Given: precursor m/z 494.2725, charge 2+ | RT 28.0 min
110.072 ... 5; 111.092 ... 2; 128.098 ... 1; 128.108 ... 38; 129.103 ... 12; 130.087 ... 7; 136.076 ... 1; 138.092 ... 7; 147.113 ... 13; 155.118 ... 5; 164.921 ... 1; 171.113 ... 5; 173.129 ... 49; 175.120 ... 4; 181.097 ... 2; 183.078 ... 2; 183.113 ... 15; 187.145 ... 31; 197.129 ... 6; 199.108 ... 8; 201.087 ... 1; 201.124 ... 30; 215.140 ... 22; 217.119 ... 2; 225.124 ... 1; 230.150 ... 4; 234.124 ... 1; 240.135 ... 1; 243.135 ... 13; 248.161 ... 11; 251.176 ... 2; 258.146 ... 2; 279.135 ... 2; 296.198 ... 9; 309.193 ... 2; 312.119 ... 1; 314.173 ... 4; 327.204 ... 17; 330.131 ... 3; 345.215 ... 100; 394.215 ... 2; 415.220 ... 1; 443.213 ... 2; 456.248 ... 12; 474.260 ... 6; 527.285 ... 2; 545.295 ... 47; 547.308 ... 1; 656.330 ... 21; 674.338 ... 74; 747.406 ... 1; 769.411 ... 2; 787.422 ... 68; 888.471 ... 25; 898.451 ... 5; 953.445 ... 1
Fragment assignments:
147.113: y1
248.161: y2
345.215: y3
474.260: y4
545.295: y5
674.338: y6
787.422: y7
394.215: y7²⁺
888.471: y8
201.124: b2
129.103: y1-H2O
130.087: y1-NH3
230.150: y2-H2O
327.204: y3-H2O
456.248: y4-H2O
527.285: y5-H2O
656.330: y6-H2O
769.411: y7-H2O
183.113: b2-H2O
296.198: b3-H2O
173.129: a2
171.113: int(PT-CO)
181.097: int(PT-H2O)
183.078: int(EA-H2O)
187.145: int(TI-CO)
197.129: int(TI-H2O)
199.108: int(PT)
201.087: int(EA)
215.140: int(TI)
225.124: int(IE-H2O)
243.135: int(IE)
312.119: int(EAE-H2O)
314.173: int(IEA)
330.131: int(EAE)
415.220: int(TIEA)
443.213: int(IEAE)
Best match: VTIEAEPTK
Reliability: 99%
Other candidates: none close
PTMs: none
Theoretical neutral mass: 986.5284 Da
Error: +2.0 ppm
Share of listed intensity explained: 88%
Bond coverage: 8 of 8
Observed mass: 986.530 Da

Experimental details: Organism(s): Homo sapiens. Fragmentation was done with HCD.